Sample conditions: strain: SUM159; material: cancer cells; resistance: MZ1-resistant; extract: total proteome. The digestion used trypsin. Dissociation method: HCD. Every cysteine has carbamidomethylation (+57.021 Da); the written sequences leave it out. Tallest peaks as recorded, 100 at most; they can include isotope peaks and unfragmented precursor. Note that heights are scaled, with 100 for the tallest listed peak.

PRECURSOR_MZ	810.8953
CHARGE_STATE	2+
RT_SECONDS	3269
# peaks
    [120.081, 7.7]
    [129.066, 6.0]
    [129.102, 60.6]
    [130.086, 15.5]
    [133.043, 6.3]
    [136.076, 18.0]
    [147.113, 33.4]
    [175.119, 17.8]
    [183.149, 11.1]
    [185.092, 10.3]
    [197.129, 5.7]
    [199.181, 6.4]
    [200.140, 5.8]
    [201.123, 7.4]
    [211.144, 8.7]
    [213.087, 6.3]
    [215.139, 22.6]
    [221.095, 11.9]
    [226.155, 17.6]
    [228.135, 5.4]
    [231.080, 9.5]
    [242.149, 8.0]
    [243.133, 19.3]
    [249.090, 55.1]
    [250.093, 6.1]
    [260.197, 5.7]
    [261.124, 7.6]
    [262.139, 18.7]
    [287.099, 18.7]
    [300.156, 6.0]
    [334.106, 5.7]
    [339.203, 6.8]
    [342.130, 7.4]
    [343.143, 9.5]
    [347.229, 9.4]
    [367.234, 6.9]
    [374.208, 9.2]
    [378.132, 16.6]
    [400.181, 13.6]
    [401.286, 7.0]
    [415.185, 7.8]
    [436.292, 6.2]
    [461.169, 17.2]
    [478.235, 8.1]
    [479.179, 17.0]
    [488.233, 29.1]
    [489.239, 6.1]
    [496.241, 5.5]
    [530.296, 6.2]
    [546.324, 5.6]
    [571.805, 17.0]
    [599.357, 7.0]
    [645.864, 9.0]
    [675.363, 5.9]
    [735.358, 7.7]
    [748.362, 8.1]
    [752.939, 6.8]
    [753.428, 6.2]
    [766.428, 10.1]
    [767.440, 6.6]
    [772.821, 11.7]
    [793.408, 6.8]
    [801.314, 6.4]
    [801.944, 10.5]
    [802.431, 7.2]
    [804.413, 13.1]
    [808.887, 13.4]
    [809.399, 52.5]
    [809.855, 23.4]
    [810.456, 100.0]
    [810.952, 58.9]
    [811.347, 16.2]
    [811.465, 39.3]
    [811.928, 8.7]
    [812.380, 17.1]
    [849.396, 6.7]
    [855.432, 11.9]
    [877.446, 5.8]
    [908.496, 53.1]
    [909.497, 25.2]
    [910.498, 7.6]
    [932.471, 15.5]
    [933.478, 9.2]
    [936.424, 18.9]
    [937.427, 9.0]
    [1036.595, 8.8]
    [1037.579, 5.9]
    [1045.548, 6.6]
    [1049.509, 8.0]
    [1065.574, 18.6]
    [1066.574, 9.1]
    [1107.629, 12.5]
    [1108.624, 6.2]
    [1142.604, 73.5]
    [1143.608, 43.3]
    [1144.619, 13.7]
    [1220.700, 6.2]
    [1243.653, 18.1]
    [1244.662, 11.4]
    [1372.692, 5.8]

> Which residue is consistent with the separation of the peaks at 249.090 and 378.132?
They sit 129.042 apart, and that matches glutamate (E) (residue mass 129.043).

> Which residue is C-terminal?
The residue is lysine (K).

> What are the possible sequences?
M(+15.99)TETPIQEEQASIK - 99%

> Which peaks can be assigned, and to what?
129.102	y1-H2O
130.086	y1-NH3
147.113	y1
185.092	b2-CH4SO
221.095	a2
231.080	b2-H2O
249.090	b2
250.093	b2 M+1
260.197	y2
339.203	internal PIQ
347.229	y3
378.132	b3
415.185	b4-CH4SO
461.169	b4-H2O
479.179	b4
546.324	y5
571.805	y10++
675.363	y6
804.413	y7
932.471	y8
933.478	y8 M+1
1045.548	y9
1142.604	y10
1143.608	y10 M+1
1144.619	y10 M+2
1243.653	y11
1244.662	y11 M+1
1372.692	y12

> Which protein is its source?
Ran-binding protein 10 (RANBP10, Q6VN20), residues 280 to 293.